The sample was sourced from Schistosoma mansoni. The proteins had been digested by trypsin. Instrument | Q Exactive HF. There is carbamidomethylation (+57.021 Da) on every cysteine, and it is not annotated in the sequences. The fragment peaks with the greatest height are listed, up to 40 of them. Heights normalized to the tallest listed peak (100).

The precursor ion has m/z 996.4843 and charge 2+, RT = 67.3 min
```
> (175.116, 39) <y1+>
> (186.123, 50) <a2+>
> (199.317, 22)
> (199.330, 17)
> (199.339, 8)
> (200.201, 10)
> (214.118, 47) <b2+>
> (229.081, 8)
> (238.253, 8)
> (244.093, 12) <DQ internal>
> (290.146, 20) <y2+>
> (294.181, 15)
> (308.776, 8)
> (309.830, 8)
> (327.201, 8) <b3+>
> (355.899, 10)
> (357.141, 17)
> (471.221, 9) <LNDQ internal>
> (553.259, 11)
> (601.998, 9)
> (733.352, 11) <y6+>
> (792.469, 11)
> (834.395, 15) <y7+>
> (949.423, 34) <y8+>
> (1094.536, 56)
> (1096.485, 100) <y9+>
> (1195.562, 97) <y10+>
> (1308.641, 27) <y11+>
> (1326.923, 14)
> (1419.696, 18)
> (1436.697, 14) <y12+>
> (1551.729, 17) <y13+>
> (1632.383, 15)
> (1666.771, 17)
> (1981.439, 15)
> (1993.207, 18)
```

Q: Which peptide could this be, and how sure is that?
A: NVLNDQIVFDTIQSDDR
Estimated confidence: 99%

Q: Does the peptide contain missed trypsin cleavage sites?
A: None were missed.

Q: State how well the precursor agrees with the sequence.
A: The calculated value is m/z 996.4871, and the resulting error is -2.8 ppm.